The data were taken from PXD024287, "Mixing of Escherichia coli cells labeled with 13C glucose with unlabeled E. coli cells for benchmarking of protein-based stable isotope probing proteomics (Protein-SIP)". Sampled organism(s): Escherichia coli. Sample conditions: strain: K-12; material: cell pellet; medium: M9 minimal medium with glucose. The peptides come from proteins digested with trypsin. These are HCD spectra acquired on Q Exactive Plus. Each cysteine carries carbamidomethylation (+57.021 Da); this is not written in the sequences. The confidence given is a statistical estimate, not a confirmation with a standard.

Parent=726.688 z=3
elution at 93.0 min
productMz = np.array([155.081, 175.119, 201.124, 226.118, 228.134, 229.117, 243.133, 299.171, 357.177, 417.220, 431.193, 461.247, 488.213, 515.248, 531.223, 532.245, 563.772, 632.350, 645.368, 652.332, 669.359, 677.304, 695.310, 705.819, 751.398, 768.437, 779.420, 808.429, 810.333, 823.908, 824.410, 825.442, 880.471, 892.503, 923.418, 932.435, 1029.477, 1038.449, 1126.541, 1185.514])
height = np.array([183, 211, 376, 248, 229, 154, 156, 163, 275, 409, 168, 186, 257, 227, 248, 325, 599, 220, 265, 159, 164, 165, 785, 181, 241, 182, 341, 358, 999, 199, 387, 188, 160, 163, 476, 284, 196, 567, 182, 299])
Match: LENLQAVGPAFDLDYDQNR (prob. 99%)
Mods: none
Chemical formula: C95H144N26O33
Matched intensity: 65%
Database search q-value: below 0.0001
Protein: ECA polysaccharide chain length modulation protein (wzzE, P0AG01)
Protein positions: 268-286
Protein's organism: Escherichia coli
Measured neutral mass: 2177.042 Da
Residues whose order the peaks leave open: L1-E2, L4-A6, P9-A10, Q17-N18
Labelled peaks:
| m/z | ion |
|---|---|
| 155.081 | int(GP) |
| 175.119 | y_1 |
| 201.124 | int(DL-CO) |
| 226.118 | int(GPA) |
| 228.134 | int(NL) |
| 229.117 | int(DL) |
| 243.133 | b_2 |
| 299.171 | int(QAV) |
| 357.177 | b_3 |
| 417.220 | y_3 |
| 431.193 | int(PAFD) |
| 532.245 | y_4 |
| 652.332 | b_6-NH3 |
| 669.359 | b_6 |
| 677.304 | y_11++ |
| 695.310 | y_5 |
| 705.819 | y_12++ |
| 751.398 | b_7-NH3 |
| 808.429 | b_8-NH3 |
| 810.333 | y_6 |
| 825.442 | b_8 |
| 923.418 | y_7 |
| 1038.449 | y_8 |
| 1185.514 | y_9 |